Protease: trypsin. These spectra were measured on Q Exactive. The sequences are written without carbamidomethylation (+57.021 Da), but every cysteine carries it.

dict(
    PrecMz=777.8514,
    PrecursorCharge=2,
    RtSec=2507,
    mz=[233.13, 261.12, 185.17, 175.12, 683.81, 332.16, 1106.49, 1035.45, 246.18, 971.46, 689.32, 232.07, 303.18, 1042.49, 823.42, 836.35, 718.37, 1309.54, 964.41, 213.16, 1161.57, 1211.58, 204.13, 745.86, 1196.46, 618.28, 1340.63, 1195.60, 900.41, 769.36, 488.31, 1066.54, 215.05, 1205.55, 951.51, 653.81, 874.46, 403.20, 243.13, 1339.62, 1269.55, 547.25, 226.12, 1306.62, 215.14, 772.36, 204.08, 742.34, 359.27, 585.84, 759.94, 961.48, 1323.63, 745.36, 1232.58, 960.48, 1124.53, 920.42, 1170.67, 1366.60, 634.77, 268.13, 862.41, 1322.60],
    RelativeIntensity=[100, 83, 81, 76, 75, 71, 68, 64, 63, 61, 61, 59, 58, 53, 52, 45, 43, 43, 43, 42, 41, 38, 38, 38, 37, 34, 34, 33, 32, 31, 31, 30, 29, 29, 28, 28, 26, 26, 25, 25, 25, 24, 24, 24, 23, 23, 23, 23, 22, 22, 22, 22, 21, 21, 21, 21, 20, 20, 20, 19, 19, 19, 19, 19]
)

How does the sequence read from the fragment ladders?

Neutral precursor mass: 1553.688 Da, from m/z 777.8514 at charge 2+.

y ions: C-terminus first, starting mass water plus a proton (19.018):
y1 175.12: +156.10 = R
y(n) 303.18: +128.06 = possibly Q, or A + G (order not shown)
y(n) 547.25: +244.07 = possibly D + E, or M(+15.99) + P (order not shown)
y(n) 618.28: +71.03 = A
y(n) 689.32: +71.04 = A
y(n) 836.35: +147.03 = M(+15.99)
y(n) 964.41: +128.06 = Q
y(n) 1035.45: +71.04 = A
y(n) 1106.49: +71.04 = A
y(n) 1269.55: +163.06 = Y
y(n) 1366.60: +97.05 = P
Last y ion to whole peptide (MH+): 188.10 = possibly S + T (order not shown)

From these steps alone: <188.10>PYAAQM(ox)AA<244.07><128.06>R.

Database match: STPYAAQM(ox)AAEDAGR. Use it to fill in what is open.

188.10 = ST (calculated 188.080)
244.07 = ED (calculated 244.070)
128.06 = AG (calculated 128.059)
Total: 1553.678 Da calculated, 1553.688 Da from the precursor.

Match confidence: 99%
Fragment ions:
* 175.12 = y1
* 268.13 = b3-H2O
* 303.18 = y3
* 332.16 = internal-PYA
* 403.20 = internal-PYAA
* 547.25 = y5
* 618.28 = y6
* 683.81 = y13 2+
* 689.32 = y7
* 772.36 = y8-CH4SO
* 836.35 = y8
* 900.41 = y9-CH4SO
* 964.41 = y9
* 971.46 = y10-CH4SO
* 1035.45 = y10
* 1042.49 = y11-CH4SO
* 1106.49 = y11
* 1205.55 = y12-CH4SO
* 1269.55 = y12
* 1366.60 = y13